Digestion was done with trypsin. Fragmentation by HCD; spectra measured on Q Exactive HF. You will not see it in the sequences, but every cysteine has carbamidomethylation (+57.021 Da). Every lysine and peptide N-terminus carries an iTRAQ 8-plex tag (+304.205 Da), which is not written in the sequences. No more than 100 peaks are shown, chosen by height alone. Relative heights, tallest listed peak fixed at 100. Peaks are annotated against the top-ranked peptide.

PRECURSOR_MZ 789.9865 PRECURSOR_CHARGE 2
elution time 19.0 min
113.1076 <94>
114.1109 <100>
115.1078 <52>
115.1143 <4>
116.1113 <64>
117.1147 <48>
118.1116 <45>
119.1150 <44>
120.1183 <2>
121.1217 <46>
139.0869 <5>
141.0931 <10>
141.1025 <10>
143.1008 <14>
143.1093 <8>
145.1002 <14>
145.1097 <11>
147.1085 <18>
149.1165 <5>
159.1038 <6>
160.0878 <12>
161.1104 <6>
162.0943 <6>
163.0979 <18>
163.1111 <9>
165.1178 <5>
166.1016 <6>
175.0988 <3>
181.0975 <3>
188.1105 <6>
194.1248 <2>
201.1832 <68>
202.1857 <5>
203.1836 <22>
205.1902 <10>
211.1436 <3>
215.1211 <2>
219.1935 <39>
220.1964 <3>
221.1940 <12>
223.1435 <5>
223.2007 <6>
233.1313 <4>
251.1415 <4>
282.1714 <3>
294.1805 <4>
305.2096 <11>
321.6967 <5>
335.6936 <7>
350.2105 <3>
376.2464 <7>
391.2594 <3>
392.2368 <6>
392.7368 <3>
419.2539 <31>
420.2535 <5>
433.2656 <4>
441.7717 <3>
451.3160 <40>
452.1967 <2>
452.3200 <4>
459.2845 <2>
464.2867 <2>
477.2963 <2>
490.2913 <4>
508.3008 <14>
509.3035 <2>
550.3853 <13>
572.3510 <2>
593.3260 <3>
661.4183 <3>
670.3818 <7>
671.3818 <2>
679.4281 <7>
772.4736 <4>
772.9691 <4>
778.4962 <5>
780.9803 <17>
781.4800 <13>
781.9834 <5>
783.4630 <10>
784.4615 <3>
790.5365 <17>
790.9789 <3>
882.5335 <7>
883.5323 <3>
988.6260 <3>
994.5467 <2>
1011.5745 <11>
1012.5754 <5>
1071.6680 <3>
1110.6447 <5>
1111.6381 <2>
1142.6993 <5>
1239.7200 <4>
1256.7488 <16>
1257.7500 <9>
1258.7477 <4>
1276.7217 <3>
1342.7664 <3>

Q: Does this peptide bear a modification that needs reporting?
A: No, none.

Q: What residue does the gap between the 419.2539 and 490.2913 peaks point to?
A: Spacing 71.0374 -> alanine (A), residue mass 71.0371.

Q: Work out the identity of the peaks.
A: y1 +K at 451.3160, y2 +V at 550.3853, y3 +E at 679.4281, y4 +V at 778.4962, y6 +PL at 988.6260, b1 +N at 419.2539, b2 +A at 490.2913, y3-H2O at 661.4183, y7-H2O at 1071.6680, y8-H2O at 1142.6993, y8-NH3++ at 572.3510, b4-H2O at 670.3818, b5-H2O at 783.4630, b6-H2O at 882.5335, b7-H2O at 1011.5745, b8-H2O at 1110.6447, a1 at 391.2594, p-H2O++ at 780.9803, cleaved tag at 305.2096, reporter ion at 113.1076, reporter ion at 114.1109, reporter ion at 115.1078, reporter ion at 115.1143, reporter ion at 116.1113, reporter ion at 117.1147, reporter ion at 118.1116, reporter ion at 119.1150, reporter ion at 120.1183, reporter ion at 121.1217, b1 iso1 at 420.2535, y1 iso1 at 452.3200, b4-H2O iso1 at 671.3818, p-H2O++ iso1 at 781.4800, p-H2O++ iso2 at 781.9834, b5-H2O iso1 at 784.4615, b6-H2O iso1 at 883.5323, b7-H2O iso1 at 1012.5754

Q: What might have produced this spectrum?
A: NATPLVEVK [99%]

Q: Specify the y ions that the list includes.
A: y1, y2, y3, y4 and y6.

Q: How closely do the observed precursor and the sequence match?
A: m/z calculated: 789.9874. Resulting error: -1.1 ppm.

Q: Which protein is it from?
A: Small ribosomal subunit protein uS7 (rpsG, B0JSE2), residues 68 to 76.